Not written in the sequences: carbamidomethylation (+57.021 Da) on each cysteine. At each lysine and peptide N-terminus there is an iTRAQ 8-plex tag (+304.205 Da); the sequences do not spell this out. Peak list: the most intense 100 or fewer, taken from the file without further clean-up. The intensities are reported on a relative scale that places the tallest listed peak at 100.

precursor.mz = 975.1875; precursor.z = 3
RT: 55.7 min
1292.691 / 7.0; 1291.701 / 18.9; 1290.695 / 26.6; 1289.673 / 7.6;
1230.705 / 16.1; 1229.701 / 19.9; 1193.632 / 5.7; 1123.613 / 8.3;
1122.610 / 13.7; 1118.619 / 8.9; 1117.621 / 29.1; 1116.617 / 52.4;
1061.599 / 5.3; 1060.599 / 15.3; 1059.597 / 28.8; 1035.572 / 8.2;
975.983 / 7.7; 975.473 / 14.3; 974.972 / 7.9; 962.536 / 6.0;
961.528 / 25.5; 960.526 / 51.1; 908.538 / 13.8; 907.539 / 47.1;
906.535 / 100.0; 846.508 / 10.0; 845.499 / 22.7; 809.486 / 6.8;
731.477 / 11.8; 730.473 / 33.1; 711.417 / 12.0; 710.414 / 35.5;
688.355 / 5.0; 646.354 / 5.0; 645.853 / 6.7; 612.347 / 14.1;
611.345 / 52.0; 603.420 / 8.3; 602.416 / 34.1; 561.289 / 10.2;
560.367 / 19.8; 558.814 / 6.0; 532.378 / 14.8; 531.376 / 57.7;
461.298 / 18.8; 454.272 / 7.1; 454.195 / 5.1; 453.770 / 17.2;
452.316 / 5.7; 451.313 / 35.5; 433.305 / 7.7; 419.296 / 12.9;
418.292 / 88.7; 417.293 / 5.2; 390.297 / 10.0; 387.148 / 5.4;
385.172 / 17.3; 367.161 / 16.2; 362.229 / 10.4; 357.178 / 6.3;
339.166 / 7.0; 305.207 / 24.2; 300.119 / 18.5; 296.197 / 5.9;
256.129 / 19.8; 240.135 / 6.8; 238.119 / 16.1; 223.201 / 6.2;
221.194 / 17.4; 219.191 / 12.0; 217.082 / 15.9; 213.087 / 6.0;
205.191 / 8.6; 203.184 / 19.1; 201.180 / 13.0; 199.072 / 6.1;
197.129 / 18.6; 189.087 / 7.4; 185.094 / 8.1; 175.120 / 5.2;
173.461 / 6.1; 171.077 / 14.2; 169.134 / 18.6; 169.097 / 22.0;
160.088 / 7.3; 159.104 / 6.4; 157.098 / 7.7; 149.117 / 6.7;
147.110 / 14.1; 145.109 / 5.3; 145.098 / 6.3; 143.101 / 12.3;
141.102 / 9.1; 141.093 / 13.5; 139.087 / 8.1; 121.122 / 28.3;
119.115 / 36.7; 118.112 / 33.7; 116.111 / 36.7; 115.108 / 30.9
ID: IIAQN(+0.98)DVGLSETSPASEPVVCK [0.99]
Modifications: deamidation on N5 | Calculated mass: 2922.5470 Da | Explained intensity: 78% | Bonds covered: 18 of 21 | Residues the ladder does not order: S10-S13
Fragment ions:
| m/z | ion |
|---|---|
| 906.535 | y5 |
| 418.292 | b1 |
| 531.376 | b2 |
| 1116.617 | b8 |
| 611.345 | y2 |
| 960.526 | b6 |
| 907.539 | y5 M+1 |
| 119.115 | reporter ion |
| 116.111 | reporter ion |
| 451.313 | y1 |
| 710.414 | y3 |
| 602.416 | b3 |
| 118.112 | reporter ion |
| 730.473 | b4 |
| 115.108 | reporter ion |
| 1117.621 | b8 M+1 |
| 1059.597 | b7 |
| 121.122 | reporter ion |
| 1290.695 | y9 |
| 961.528 | b6 M+1 |
| 845.499 | b5 |
| 169.097 | int(PA) |
| 1229.701 | b9 |
| 256.129 | int(SPA) |
| 1291.701 | y9 M+1 |
| 169.134 | int(PV-CO) |
| 197.129 | int(PV) |
| 385.172 | int(PASE) |
| 453.770 | y5++ |
| 238.119 | int(SPA-H2O) |
| 1230.705 | b9 M+1 |
| 217.082 | int(SE) |
| 1060.599 | b7 M+1 |
| 532.378 | b2 M+1 |
| 171.077 | int(TS-H2O) |
| 612.347 | y2 M+1 |
| 908.538 | y5 M+2 |
| 1122.610 | y7 |
| 419.296 | b1 M+1 |
| 711.417 | y3 M+1 |
| 731.477 | b4 M+1 |
| 846.508 | b5 M+1 |
| 390.297 | a1 |
| 141.102 | int(PA-CO) |
| 1118.619 | b8 M+2 |
| 1123.613 | y7 M+1 |
| 603.420 | b3 M+1 |
| 1035.572 | y6 |
| 433.305 | y1-H2O |
| 157.098 | int(VG) |
| 189.087 | int(TS) |
| 454.272 | y5++ M+1 |
| 809.486 | y4 |
| 645.853 | y9++ |
| 357.178 | int(TSPA) |
| 199.072 | int(SE-H2O) |
| 962.536 | b6 M+2 |
| 296.197 | int(PVV) |
| 1193.632 | y8 |
| 452.316 | y1 M+1 |
| 387.148 | int(N(+0.98)DVG) |
| 1061.599 | b7 M+2 |
| 646.354 | y9++ M+1 |

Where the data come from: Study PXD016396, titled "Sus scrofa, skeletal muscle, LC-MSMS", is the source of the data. Species: Sus scrofa domesticus. The sample: run type: fraction series; strain: Duroc x Landrace x Large White crossbred; material: longissimus dorsi skeletal muscle; multiplexed diets: control (1.31% lysine), lysine deficiency (0.83% lysine), lysine rescue, pooled reference; fraction: 10. Digestion was done with trypsin. Acquisition details: instrument Orbitrap Fusion, fragmentation HCD.